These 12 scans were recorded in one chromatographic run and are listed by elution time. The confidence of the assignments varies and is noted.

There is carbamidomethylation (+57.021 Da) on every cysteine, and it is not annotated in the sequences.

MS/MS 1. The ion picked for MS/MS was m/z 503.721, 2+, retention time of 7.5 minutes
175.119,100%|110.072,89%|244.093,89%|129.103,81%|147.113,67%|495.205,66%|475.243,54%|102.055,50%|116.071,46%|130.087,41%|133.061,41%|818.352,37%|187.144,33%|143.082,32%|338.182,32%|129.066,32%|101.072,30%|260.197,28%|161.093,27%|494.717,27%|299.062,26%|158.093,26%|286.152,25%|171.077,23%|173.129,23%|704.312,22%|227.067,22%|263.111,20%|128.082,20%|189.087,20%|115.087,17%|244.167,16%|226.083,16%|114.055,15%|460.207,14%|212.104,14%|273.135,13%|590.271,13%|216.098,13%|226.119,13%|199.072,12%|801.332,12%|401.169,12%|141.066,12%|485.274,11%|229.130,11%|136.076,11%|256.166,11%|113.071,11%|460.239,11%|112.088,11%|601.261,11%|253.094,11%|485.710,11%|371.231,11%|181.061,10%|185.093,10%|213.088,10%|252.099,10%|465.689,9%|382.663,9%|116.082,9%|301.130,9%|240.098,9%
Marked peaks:
- 175.119: y(1)
- 338.182: y(2)
- 475.243: y(3)
- 590.271: y(4)
- 704.312: y(5)
- 818.352: y(6)
- 460.207: y(7)++
- 189.087: b(2)
- 158.093: y(1)-NH3
- 801.332: y(6)-NH3
- 401.169: y(6)-NH3++
- 171.077: b(2)-H2O
- 161.093: a(2)
- 494.717: precursor-H2O++
- 495.205: precursor-NH3++
- 110.072: H immonium
- 112.088: R-NH3 immonium
- 136.076: Y immonium
Leading candidate: STNNDHYR
Reliability: firm

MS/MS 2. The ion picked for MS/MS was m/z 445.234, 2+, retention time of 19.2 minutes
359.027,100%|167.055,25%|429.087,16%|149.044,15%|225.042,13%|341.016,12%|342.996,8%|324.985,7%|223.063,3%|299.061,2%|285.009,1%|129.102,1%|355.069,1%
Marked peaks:
- 129.102: y(1)-H2O
Leading candidate: ATQIEAEK
Reliability: tentative

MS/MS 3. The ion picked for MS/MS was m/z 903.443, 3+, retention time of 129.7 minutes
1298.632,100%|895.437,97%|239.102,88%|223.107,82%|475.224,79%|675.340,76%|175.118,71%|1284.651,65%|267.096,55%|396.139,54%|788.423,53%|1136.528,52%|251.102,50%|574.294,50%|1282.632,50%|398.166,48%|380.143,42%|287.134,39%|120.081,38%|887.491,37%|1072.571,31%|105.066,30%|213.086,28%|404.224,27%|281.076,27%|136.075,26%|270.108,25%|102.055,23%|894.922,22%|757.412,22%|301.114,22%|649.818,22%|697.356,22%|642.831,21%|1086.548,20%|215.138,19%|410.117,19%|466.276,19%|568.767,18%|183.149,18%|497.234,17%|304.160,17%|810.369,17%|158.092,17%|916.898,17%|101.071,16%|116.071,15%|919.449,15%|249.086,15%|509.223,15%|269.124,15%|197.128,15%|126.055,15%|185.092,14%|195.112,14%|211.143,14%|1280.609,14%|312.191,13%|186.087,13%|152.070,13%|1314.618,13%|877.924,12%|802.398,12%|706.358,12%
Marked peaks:
- 175.118: y(1)
- 404.224: y(3)
- 810.369: y(6)
- 1136.528: y(9)
- 568.767: y(9)++
- 895.437: y(16)++
- 919.449: b(9)
- 158.092: y(1)-NH3
- 101.071: Q immonium
- 120.081: F immonium
- 136.075: Y immonium
Leading candidate: STFASNPLTPPLGTSTPTQYQDTQR
Reliability: tentative

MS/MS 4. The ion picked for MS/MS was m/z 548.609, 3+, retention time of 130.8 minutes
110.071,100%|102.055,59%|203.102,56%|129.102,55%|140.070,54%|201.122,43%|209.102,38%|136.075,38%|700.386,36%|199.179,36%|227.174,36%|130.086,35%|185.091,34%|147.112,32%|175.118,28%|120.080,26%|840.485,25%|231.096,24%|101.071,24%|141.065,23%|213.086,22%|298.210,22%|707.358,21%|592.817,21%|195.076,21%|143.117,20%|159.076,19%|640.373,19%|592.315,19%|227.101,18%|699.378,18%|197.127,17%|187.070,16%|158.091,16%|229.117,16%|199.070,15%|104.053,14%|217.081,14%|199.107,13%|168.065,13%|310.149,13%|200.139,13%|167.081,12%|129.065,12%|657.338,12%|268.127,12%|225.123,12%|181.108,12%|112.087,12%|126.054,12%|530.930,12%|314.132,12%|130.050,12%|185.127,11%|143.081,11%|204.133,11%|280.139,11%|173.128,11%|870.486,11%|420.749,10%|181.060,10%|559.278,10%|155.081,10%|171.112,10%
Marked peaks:
- 147.112: y(1)
- 640.373: y(6)
- 840.485: y(8)
- 420.749: y(8)++
- 592.315: y(11)++
- 707.358: y(13)++
- 231.096: b(2)
- 129.102: y(1)-H2O
- 130.086: y(1)-NH3
- 213.086: b(2)-H2O
- 314.132: b(3)-H2O
- 102.055: a(1)
- 203.102: a(2)
- 280.139: int. AHA
- 310.149: int. HAT
- 110.071: H immonium
- 592.817: y(11)++ isotope
Leading candidate: ETTEDDITVAHATIK
Reliability: good

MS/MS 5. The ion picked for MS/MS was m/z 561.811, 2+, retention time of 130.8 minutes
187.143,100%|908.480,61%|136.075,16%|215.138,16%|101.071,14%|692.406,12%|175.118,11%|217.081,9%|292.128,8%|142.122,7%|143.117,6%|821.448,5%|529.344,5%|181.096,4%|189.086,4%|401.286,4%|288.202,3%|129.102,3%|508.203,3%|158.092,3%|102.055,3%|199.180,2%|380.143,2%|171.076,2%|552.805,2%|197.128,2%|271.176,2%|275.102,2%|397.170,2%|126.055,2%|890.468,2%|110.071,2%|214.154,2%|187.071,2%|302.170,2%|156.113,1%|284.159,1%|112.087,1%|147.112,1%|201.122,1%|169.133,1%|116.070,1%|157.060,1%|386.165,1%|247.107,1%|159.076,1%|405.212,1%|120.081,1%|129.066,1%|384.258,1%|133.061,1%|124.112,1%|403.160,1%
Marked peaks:
- 175.118: y(1)
- 288.202: y(2)
- 401.286: y(3)
- 529.344: y(4)
- 692.406: y(5)
- 821.448: y(6)
- 908.480: y(7)
- 215.138: b(2)
- 302.170: b(3)
- 158.092: y(1)-NH3
- 271.176: y(2)-NH3
- 384.258: y(3)-NH3
- 890.468: y(7)-H2O
- 197.128: b(2)-H2O
- 284.159: b(3)-H2O
- 187.143: a(2)
- 552.805: precursor-H2O++
- 189.086: int. SE-CO
- 201.122: int. IS
- 217.081: int. SE
- 292.128: int. YQ
- 380.143: int. SEY
- 405.212: int. YQI
- 508.203: int. SEYQ
- 101.071: Q immonium
- 102.055: E immonium
- 112.087: R-NH3 immonium
- 136.075: Y immonium
Leading candidate: TISEYQILR
Reliability: firm

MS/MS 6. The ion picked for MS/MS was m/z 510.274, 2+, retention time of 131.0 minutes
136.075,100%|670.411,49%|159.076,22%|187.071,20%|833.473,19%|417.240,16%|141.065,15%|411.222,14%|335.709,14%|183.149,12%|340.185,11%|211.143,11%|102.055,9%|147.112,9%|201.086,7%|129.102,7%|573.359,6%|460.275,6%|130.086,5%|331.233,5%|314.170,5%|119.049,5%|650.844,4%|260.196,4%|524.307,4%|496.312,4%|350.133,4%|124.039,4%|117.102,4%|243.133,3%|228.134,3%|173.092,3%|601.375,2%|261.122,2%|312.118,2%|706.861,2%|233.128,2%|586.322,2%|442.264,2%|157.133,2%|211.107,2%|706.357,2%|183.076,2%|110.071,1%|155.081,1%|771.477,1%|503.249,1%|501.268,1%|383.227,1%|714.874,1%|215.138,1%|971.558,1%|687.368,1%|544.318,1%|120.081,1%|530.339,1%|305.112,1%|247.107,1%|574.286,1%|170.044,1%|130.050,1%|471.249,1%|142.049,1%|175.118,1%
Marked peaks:
- 147.112: y(1)
- 260.196: y(2)
- 331.233: y(3)
- 460.275: y(4)
- 573.359: y(5)
- 670.411: y(6)
- 335.709: y(6)++
- 833.473: y(7)
- 417.240: y(7)++
- 187.071: b(2)
- 350.133: b(3)
- 129.102: y(1)-H2O
- 130.086: y(1)-NH3
- 442.264: y(4)-H2O
- 159.076: a(2)
- 501.268: precursor-H2O++
- 173.092: int. EA-CO
- 183.076: int. EA-H2O
- 183.149: int. PL-CO
- 201.086: int. EA
- 211.143: int. PL
- 215.138: int. LE-CO
- 233.128: int. YP-CO
- 243.133: int. LE
- 261.122: int. YP
- 314.170: int. LEA
- 340.185: int. PLE
- 411.222: int. PLEA
- 503.249: int. EYPL
- 524.307: int. PLEAL
- 102.055: E immonium
- 136.075: Y immonium
Leading candidate: GEYPLEALK
Reliability: firm

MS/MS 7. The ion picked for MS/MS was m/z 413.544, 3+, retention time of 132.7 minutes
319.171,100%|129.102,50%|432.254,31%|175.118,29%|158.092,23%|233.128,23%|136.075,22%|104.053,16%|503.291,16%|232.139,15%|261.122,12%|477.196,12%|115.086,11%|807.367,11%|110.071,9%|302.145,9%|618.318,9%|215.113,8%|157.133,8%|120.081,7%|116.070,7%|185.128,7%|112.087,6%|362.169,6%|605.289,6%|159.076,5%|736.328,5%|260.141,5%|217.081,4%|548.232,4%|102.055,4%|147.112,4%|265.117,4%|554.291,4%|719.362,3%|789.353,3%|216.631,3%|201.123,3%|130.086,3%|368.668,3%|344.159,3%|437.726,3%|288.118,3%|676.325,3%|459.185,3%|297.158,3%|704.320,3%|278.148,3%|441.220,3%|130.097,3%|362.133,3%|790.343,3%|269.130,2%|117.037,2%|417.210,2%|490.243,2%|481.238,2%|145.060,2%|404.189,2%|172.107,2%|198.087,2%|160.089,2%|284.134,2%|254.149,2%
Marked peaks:
- 175.118: y(1)
- 232.139: y(2)
- 319.171: y(3)
- 160.089: y(3)++
- 432.254: y(4)
- 216.631: y(4)++
- 503.291: y(5)
- 618.318: y(6)
- 719.362: y(7)
- 490.243: y(9)++
- 554.291: y(10)++
- 260.141: b(2)
- 736.328: b(6)
- 368.668: b(6)++
- 807.367: b(7)
- 404.189: b(7)++
- 158.092: y(1)-NH3
- 215.113: y(2)-NH3
- 302.145: y(3)-NH3
- 481.238: y(9)-H2O++
- 789.353: b(7)-H2O
- 790.343: b(7)-NH3
- 145.060: int. SG
- 157.133: int. AI-CO
- 185.128: int. AI
- 201.123: int. IS
- 217.081: int. TD
- 233.128: int. PY-CO
- 261.122: int. PY
- 265.117: int. YT
- 288.118: int. TDA
- 344.159: int. PYT-H2O
- 362.169: int. PYT
- 477.196: int. PYTD
- 548.232: int. PYTDA
- 104.053: M immonium
- 112.087: R-NH3 immonium
- 136.075: Y immonium
Leading candidate: MKPYTDAISGR
Reliability: firm

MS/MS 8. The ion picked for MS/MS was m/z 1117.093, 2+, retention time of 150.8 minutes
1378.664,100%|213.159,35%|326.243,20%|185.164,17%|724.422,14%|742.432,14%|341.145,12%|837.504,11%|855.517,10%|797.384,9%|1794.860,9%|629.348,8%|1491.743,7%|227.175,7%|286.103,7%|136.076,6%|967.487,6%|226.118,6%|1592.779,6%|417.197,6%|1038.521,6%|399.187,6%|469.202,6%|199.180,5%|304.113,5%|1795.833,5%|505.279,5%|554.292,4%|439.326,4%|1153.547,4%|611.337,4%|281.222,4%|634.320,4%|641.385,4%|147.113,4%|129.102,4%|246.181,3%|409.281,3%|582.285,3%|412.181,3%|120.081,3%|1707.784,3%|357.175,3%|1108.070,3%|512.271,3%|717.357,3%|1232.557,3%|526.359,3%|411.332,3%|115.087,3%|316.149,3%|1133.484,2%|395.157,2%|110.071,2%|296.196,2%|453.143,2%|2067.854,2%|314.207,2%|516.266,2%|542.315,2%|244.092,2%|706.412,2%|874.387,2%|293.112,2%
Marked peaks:
- 147.113: y(1)
- 246.181: y(2)
- 505.279: y(4)
- 634.320: y(5)
- 797.384: y(6)
- 967.487: y(8)
- 1038.521: y(9)
- 1153.547: y(10)
- 1378.664: y(12)
- 1491.743: y(13)
- 1794.860: y(16)
- 213.159: b(2)
- 326.243: b(3)
- 439.326: b(4)
- 526.359: b(5)
- 641.385: b(6)
- 742.432: b(7)
- 855.517: b(8)
- 129.102: y(1)-H2O
- 724.422: b(7)-H2O
- 837.504: b(8)-H2O
- 185.164: a(2)
- 411.332: a(4)
- 199.180: int. LI-CO
- 226.118: int. PQ
- 227.175: int. LI
- 244.092: int. QD
- 286.103: int. SDT-H2O
- 293.112: int. YE
- 296.196: int. IIS-H2O
- 304.113: int. SDT
- 314.207: int. IIS
- 316.149: int. ISD
- 341.145: int. PQD
- 357.175: int. DAGI
- 412.181: int. PQDA
- 417.197: int. ISDT
- 453.143: int. YEC
- 469.202: int. PQDAG
- 582.285: int. PQDAGI
- 136.076: Y immonium
Leading candidate: VLIISDTLPQDAGIYECVVK
Reliability: firm

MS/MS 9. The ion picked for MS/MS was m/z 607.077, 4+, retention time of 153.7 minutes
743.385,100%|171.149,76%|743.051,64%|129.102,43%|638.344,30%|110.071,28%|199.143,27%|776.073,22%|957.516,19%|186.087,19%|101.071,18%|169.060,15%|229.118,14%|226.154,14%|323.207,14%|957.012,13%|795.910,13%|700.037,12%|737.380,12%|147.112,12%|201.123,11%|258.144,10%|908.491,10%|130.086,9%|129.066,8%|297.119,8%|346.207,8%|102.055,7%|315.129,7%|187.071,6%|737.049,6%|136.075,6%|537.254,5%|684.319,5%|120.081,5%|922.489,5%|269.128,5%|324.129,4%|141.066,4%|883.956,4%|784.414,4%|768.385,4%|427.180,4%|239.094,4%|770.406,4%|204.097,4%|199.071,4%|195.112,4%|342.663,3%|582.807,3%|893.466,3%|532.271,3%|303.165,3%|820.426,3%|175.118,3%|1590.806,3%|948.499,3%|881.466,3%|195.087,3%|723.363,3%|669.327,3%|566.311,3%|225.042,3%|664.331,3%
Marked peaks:
- 147.112: y(1)
- 346.207: y(3)
- 532.271: y(5)
- 669.327: y(6)
- 1590.806: y(14)
- 795.910: y(14)++
- 908.491: y(16)++
- 957.012: y(17)++
- 638.344: y(17)+++
- 700.037: y(19)+++
- 743.051: y(20)+++
- 776.073: y(21)+++
- 199.143: b(2)
- 129.102: y(1)-H2O
- 130.086: y(1)-NH3
- 258.144: y(2)-NH3
- 948.499: y(17)-NH3++
- 171.149: a(2)
- 169.060: int. EG-H2O
- 186.087: int. GQ
- 187.071: int. EG
- 195.087: int. HG
- 195.112: int. PP
- 201.123: int. VE-CO
- 226.154: int. PK
- 229.118: int. VE
- 297.119: int. EGQ-H2O
- 315.129: int. EGQ
- 323.207: int. PPK
- 324.129: int. HGE
- 664.331: int. PPKPED
- 101.071: Q immonium
- 102.055: E immonium
- 110.071: H immonium
- 743.385: y(20)+++ isotope
- 957.516: y(17)++ isotope
Leading candidate: VVEGQPPKPEDRPTIIHGEAQK
Reliability: good

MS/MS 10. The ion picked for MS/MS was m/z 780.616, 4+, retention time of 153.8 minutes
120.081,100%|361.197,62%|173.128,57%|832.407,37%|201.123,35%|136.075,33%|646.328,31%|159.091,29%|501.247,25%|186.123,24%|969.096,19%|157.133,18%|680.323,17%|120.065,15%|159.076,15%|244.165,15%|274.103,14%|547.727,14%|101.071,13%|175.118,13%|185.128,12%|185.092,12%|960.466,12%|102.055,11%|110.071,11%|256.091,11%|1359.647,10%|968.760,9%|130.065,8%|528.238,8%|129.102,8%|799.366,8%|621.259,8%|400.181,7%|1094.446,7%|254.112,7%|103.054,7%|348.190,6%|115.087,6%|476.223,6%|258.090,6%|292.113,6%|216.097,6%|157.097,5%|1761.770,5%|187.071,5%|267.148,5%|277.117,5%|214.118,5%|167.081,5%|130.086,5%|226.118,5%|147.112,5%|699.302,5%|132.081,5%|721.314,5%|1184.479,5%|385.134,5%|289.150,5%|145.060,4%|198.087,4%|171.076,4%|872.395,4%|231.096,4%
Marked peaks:
- 175.118: y(1)
- 361.197: y(2)
- 476.223: y(3)
- 646.328: y(5)
- 832.407: y(6)
- 960.466: y(7)
- 1359.647: y(11)
- 680.323: y(11)++
- 201.123: b(2)
- 348.190: b(3)
- 721.314: b(13)++
- 799.366: b(15)++
- 173.128: a(2)
- 129.102: int. VG-CO
- 157.097: int. VG
- 159.076: int. DA-CO
- 167.081: int. PS-H2O
- 185.092: int. PS
- 187.071: int. DA
- 198.087: int. QS-H2O
- 216.097: int. QS
- 226.118: int. PQ
- 400.181: int. QDVG
- 528.238: int. PSSQQ
- 101.071: Q immonium
- 110.071: H immonium
- 120.081: F immonium
- 136.075: Y immonium
- 159.091: W immonium
Leading candidate: TVFPQSTHDANQDVGYPSSQQWGLDWR
Reliability: good

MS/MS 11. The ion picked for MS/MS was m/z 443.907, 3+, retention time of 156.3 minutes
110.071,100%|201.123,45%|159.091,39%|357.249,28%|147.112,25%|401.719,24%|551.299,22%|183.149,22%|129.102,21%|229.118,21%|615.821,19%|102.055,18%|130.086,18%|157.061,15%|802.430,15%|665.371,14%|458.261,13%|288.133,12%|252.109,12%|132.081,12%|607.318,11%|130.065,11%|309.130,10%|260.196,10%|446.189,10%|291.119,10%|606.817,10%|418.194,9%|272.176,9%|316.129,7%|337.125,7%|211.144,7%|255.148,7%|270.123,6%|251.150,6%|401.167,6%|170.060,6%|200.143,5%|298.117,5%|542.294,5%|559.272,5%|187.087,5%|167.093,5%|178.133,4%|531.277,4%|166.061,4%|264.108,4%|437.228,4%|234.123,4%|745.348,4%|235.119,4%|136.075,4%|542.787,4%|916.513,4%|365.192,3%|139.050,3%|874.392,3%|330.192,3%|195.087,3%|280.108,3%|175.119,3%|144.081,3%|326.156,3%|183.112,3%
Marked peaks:
- 147.112: y(1)
- 260.196: y(2)
- 357.249: y(3)
- 665.371: y(6)
- 802.430: y(7)
- 401.719: y(7)++
- 458.261: y(8)++
- 551.299: y(9)++
- 615.821: y(10)++
- 229.118: b(2)
- 129.102: y(1)-H2O
- 130.086: y(1)-NH3
- 542.787: y(9)-NH3++
- 606.817: y(10)-H2O++
- 201.123: a(2)
- 167.093: int. GH-CO
- 183.149: int. PL-CO
- 195.087: int. GH
- 211.144: int. PL
- 235.119: int. HP
- 251.150: int. LH
- 252.109: int. HN
- 288.133: int. EW-CO
- 298.117: int. EW-H2O
- 309.130: int. HNG
- 316.129: int. EW
- 365.192: int. LHN
- 437.228: int. WLH
- 446.189: int. HNGH
- 102.055: E immonium
- 110.071: H immonium
- 159.091: W immonium
- 607.318: y(10)-H2O++ isotope
Leading candidate: VEWLHNGHPLK
Reliability: firm

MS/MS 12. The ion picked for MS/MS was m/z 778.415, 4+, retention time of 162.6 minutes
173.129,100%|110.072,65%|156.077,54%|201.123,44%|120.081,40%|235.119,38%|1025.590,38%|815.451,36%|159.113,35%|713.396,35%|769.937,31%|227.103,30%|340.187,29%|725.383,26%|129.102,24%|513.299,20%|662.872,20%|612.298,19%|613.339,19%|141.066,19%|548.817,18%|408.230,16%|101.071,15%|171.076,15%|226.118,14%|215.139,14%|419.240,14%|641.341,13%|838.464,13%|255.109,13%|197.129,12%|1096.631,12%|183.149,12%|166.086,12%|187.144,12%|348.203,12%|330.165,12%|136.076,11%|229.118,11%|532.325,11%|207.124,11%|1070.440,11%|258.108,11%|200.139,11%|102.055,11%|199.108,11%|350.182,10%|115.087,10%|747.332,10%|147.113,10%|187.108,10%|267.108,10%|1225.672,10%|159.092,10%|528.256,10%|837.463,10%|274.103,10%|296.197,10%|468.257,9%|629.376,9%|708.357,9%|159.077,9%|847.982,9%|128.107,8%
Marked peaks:
- 156.077: y(1)
- 468.257: y(4)
- 815.451: y(7)
- 408.230: y(7)++
- 1025.590: y(9)
- 513.299: y(9)++
- 1096.631: y(10)
- 548.817: y(10)++
- 1225.672: y(11)
- 613.339: y(11)++
- 662.872: y(12)++
- 713.396: y(13)++
- 769.937: y(14)++
- 847.982: y(16)++
- 159.077: b(2)
- 612.298: b(6)
- 725.383: b(7)
- 267.108: y(2)-NH3
- 226.118: y(4)-NH3++
- 141.066: b(2)-H2O
- 255.109: b(3)-H2O
- 708.357: b(7)-NH3
- 173.129: int. IS-CO
- 187.144: int. TL-CO
- 197.129: int. TL-H2O
- 199.108: int. PE-CO
- 201.123: int. IS
- 207.124: int. PH-CO
- 215.139: int. TL
- 227.103: int. PE
- 229.118: int. VE
- 235.119: int. PH
- 274.103: int. TDG
- 330.165: int. TVE
- 340.187: int. PEL
- 348.203: int. LPH
- 419.240: int. PHLA
- 532.325: int. PHLAI
- 629.376: int. PLPHLA
- 101.071: Q immonium
- 102.055: E immonium
- 110.072: H immonium
Leading candidate: GTNPELISSTLSTDGVLTVEAPLPHLAIQH
Reliability: good

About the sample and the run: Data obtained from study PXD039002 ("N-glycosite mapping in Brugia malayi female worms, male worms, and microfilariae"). Source species: Brugia malayi. Experimental condition: material: whole worms; time: adult male; treatment: PNGase F deglycosylation in 18O water; extract: total tryptic peptides (no enrichment). The proteins were cleaved with trypsin. The mass spectrometer was Q Exactive.